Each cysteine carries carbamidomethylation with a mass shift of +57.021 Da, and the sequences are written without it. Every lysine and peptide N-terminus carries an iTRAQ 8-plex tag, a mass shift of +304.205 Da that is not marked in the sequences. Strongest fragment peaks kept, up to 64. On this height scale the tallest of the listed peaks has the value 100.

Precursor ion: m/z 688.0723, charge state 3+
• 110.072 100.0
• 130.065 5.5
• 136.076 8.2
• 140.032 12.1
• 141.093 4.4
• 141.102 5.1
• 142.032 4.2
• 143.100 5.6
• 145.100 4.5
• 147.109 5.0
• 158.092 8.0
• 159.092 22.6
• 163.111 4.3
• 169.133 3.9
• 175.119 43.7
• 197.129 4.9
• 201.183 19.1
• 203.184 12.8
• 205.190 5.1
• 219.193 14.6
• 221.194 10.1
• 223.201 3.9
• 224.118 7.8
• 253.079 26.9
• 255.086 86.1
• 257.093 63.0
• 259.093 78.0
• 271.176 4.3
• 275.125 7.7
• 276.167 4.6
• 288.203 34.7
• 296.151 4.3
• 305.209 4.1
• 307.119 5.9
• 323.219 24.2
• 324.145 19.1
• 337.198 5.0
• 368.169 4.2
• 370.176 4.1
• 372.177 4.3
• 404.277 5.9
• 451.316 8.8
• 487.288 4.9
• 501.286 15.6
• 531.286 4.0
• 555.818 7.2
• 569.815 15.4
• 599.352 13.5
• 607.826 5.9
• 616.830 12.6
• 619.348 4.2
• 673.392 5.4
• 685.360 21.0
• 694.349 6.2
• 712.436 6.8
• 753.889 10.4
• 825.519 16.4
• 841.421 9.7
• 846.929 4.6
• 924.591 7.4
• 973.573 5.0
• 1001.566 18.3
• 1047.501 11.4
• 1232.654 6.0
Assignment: RPDSLQHVLLPVLDR
Reliability: 0.98
PTMs: only the fixed ones
Elemental formula: C85[13C]7H156N27[15N]O25
Calculated monoisotopic mass: 2061.2002 Da
Matched intensity: 29%
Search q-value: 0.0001
Protein: Complement factor D (CFD, P00746)
Residues: 162-176
Taxon: Homo sapiens
Precursor neutral mass: 2061.195 Da
Order taken from the database: R1-D3, S4-Q6, P11-D14
Labelled peaks: H immonium at 110.072; y1-NH3 at 158.092; y1 at 175.119; b2-NH3++ at 271.176; b3++ at 337.198; b6++ at 501.286; b7++ at 569.815; y5 at 599.352; b8++ at 619.348; b3 at 673.392; y6 at 712.436; y7 at 825.519; y8 at 924.591; a6 at 973.573; b6 at 1001.566

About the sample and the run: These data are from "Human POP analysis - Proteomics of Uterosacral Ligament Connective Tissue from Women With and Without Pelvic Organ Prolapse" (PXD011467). Species: Homo sapiens. The sample: material: uterosacral ligament connective tissue. Protease for the digest: trypsin. The mass spectrometer used for acquisition was Q Exactive.